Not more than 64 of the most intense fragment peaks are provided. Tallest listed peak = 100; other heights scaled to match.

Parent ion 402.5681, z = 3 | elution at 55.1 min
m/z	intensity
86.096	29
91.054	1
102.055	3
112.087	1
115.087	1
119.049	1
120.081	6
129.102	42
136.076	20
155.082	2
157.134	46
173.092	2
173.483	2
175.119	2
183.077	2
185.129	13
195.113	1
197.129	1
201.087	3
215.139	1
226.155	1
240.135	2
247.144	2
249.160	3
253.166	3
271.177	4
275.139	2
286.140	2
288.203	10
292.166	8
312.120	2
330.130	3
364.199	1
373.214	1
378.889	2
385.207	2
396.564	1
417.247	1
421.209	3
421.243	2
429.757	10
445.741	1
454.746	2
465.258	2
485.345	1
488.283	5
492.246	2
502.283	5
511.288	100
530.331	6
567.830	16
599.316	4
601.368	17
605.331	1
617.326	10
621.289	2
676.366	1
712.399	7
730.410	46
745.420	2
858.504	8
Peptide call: ALYKEAELRL, firm, 99%
Modifications: none; Monoisotopic mass: 1204.6816 Da; Error: +0.7 ppm; Intensity explained: 77%; Backbone bonds with an ion: 7 of 9; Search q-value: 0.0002; From protein: RNA-binding protein MEX3A (MEX3A, A1L020); Residues: 117-126; Observed mass: 1204.682 Da; Order not shown by the fragments: E7-L8, R9-L10
Identified fragments:
- y(8)++, 511.288
- a(2), 157.134
- y(6), 730.410
- imm. L/I, 86.096
- imm. Y, 136.076
- y(5), 601.368
- y(9)++, 567.830
- b(2), 185.129
- y(7)++, 429.757
- y(2), 288.203
- y(7), 858.504
- YK internal, 292.166
- y(6)-H2O, 712.399
- y(4), 530.331
- y(8)-H2O++, 502.283
- y(2)-NH3, 271.177
- YKE internal, 421.209
- EA internal, 201.087
- EAE internal, 330.130
- imm. E, 102.055
- EA-CO internal, 173.092
- y(9)+++, 378.889
- y(7)-NH3++, 421.243
- EA-H2O internal, 183.077
- EAE-H2O internal, 312.120
- YKEA internal, 492.246
- b(6), 676.366
- p-H2O+++, 396.564
- imm. R-NH3, 112.087
- b(5), 605.331

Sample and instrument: Organism(s): Homo sapiens. Conditions of this sample: run type: fraction series; strain: SK-N-MC expressing HLA-A*02:01; material: cells; health: Ewing sarcoma; treatment: interferon gamma; dose: 100 IU/mL; time: 24 h; extract: HLA class I peptides (bb7.2 immunoprecipitation); fraction: 2. Enzyme field: none; sample not digested. Spectra were recorded on Orbitrap Fusion using HCD fragmentation.